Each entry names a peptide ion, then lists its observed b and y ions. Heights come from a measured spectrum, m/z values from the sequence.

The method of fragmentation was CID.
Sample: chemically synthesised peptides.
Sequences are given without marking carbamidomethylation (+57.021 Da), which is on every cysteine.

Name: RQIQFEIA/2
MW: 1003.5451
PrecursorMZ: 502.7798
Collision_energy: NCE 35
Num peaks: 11
203.14 7 y2
332.18 2 y3
398.25 3 b3
401.71 15 b6++
458.26 100 b7++
479.25 5 y4
526.31 7 b4
607.31 2 y5
673.38 4 b5
802.42 34 b6
915.50 1 b7

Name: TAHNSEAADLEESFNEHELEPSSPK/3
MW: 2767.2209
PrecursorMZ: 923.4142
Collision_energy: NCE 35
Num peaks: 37
310.15 7 b3
424.19 7 b4
511.23 4 b5
515.28 54 y5
640.27 11 b6
644.33 11 y6
707.34 7 y12++
711.31 7 b7
750.85 29 y13++
751.82 7 b14++
757.41 14 y7
782.34 7 b8
815.37 14 y14++
873.37 7 b16++
879.89 11 y15++
886.45 14 y8
897.37 29 b9
936.44 18 y16++
993.95 21 y17++
1006.42 14 b18++
1010.45 7 b10
1023.51 18 y9
1029.47 25 y18++
1062.96 11 b19++
1064.99 43 y19++
1127.48 71 b20++
1129.51 36 y20++
1139.50 11 b11
1152.55 7 y10
1173.02 79 y21++
1230.05 100 y22++
1263.04 7 b23++
1266.60 11 y11
1268.54 11 b12
1298.58 7 y23++
1413.66 4 y12
1500.70 4 y13

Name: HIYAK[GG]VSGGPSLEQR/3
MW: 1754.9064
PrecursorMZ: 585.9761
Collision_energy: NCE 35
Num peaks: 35
175.12 2 y1
243.13 1 b4++
251.15 28 b2
303.18 17 y2
364.20 7 b5++
365.20 36 y6++
393.71 11 y7++
414.21 27 b3
422.22 3 y8++
432.22 17 y3
457.25 21 b7++
465.74 17 y9++
485.25 24 b4
514.27 22 b9++
515.27 7 y10++
545.30 12 y4
562.80 2 b10++
606.31 3 b11++
632.34 10 y5
636.34 9 y11++
662.85 11 b12++
671.86 6 y12++
727.39 23 b5
729.39 43 y6
753.39 100 y13++
786.41 24 y7
791.40 4 b14++
809.93 22 y14++
826.46 14 b6
843.43 40 y8
913.49 6 b7
930.46 46 y9
970.51 3 b8
1027.53 8 b9
1029.53 10 y10

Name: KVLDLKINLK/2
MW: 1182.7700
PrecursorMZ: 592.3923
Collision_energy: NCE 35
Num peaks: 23
228.17 10 b2
260.20 6 y2
341.25 12 b3
364.76 8 y6++
374.24 16 y3
405.78 4 b7++
422.27 4 y7++
456.28 39 b4
462.80 4 b8++
478.81 53 y8++
487.32 24 y4
519.34 14 b9++
528.34 100 y9++
569.37 29 b5
615.42 24 y5
697.46 22 b6
728.50 57 y6
810.54 20 b7
843.53 41 y7
924.59 14 b8
956.61 98 y8
1037.67 24 b9
1055.68 47 y9

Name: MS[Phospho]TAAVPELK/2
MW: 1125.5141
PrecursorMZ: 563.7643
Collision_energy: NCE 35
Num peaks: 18
260.20 14 y2
299.05 5 b2
328.70 2 y6++
389.24 3 y3
400.09 3 b3
414.74 2 y8++
471.13 13 b4
486.29 100 y4
498.24 3 y9++
542.17 12 b5
585.36 20 y5
641.24 6 b6
656.40 20 y6
727.43 9 y7
828.48 9 y8
867.33 8 b8
980.42 3 b9
995.48 4 y9

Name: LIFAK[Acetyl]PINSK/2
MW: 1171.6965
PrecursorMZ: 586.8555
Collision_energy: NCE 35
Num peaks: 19
227.18 13 b2
234.14 2 y2
348.19 4 y3
356.72 3 b6++
374.24 7 b3
413.27 1 b7++
445.28 6 b4
461.27 2 y4
473.77 100 y8++
513.80 4 b9++
530.31 9 y9++
558.32 61 y5
615.39 26 b5
728.43 18 y6
799.47 17 y7
825.52 4 b7
939.57 2 b8
946.54 38 y8
1026.60 3 b9

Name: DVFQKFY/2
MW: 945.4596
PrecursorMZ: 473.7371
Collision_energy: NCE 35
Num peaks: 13
182.08 21 y1
215.10 31 b2
329.15 7 y2
362.17 8 b3
366.69 41 y5++
383.20 2 b6++
416.22 2 y6++
457.24 12 y3
490.23 4 b4
585.30 17 y4
618.32 9 b5
732.37 100 y5
765.39 43 b6

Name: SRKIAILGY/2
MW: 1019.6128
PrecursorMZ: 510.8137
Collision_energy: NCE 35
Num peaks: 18
182.08 22 y1
239.10 25 y2
244.14 4 b2
335.22 20 b6++
352.19 24 y3
372.24 6 b3
389.25 1 y7++
391.77 77 b7++
420.28 27 b8++
465.27 5 y4
467.30 4 y8++
485.32 18 b4
536.31 3 y5
556.36 20 b5
669.44 100 b6
777.49 5 y7
782.52 43 b7
839.55 9 b8

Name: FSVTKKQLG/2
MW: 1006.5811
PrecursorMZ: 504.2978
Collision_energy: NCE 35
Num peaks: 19
189.12 2 y2
235.11 20 b2
287.19 2 y5++
317.18 7 y3
334.18 2 b3
337.71 17 y6++
387.25 79 y7++
410.24 4 b7++
430.76 73 y8++
435.22 10 b4
445.28 33 y4
466.78 24 b8++
563.32 2 b5
573.37 46 y5
674.42 100 y6
691.41 5 b6
773.49 37 y7
819.47 1 b7
860.52 6 y8

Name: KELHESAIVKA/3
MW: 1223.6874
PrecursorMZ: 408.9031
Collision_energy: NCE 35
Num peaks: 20
218.15 17 y2
254.65 13 b4++
317.22 30 y3
319.17 40 b5++
359.21 50 y7++
362.68 20 b6++
371.23 10 b3
398.20 100 b7++
427.74 10 y8++
430.30 20 y4
454.75 43 b8++
484.28 20 y9++
501.34 23 y5
504.28 47 b9++
508.29 30 b4
548.80 47 y10++
568.33 7 b10++
588.37 33 y6
717.41 10 y7
908.48 7 b8

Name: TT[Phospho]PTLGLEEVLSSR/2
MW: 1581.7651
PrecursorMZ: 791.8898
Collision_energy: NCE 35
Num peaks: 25
262.15 2 y2
283.07 5 b2
349.18 16 y3
462.27 13 y4
481.17 3 b4
495.27 1 y9++
551.81 2 y10++
561.34 7 y5
594.25 5 b5
602.33 2 y11++
651.27 100 b6
690.38 16 y6
741.37 3 y13++
764.36 37 b7
819.42 18 y7
893.40 2 b8
932.50 9 y8
989.53 56 y9
1022.44 2 b9
1102.61 11 y10
1121.51 3 b10
1203.66 3 y11
1234.60 4 b11
1300.71 17 y12
1321.63 2 b12

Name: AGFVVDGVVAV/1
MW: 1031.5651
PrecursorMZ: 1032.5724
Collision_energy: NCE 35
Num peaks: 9
474.27 1 b5
559.31 3 y6
589.30 7 b6
646.32 11 b7
658.38 2 y7
745.39 52 b8
757.45 2 y8
844.46 82 b9
915.49 100 b10